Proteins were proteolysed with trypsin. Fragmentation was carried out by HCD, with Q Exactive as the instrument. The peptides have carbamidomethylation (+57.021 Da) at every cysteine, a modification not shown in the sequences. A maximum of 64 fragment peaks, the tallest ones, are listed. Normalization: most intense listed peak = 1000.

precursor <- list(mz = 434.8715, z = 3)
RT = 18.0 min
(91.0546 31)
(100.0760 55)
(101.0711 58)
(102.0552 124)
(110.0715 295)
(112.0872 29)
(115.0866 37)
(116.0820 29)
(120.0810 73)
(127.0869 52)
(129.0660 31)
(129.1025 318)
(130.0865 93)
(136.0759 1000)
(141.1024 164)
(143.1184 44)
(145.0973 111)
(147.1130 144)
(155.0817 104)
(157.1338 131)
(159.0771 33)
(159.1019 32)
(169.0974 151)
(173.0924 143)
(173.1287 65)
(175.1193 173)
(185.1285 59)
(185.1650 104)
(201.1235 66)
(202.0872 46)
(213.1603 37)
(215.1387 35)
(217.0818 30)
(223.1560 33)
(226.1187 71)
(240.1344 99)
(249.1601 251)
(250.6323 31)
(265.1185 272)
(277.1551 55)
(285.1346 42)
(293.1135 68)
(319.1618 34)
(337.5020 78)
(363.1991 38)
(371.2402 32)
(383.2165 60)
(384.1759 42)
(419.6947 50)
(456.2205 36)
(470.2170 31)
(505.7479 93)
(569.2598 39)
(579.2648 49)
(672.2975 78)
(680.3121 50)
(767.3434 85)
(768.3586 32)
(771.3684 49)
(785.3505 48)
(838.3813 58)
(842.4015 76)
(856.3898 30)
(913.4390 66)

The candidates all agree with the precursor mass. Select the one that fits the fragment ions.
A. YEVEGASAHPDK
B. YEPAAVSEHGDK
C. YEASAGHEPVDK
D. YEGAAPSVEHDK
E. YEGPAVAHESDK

Option B. Matches among the b and y ions: 4 for A, 9 for B, 3 for C, 3 for D and 3 for E.

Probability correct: 99%
Ions assigned:
102.0552,immonium E
110.0715,immonium H
129.1025,y1-H2O+
130.0865,y1-NH3+
136.0759,immonium Y
147.1130,y1+
240.1344,int. PAA
265.1185,a2+
293.1135,b2+
319.1618,y3+
337.5020,y10+++
456.2205,y4+
505.7479,y10++
672.2975,y6+
771.3684,y7+
842.4015,y8+
913.4390,y9+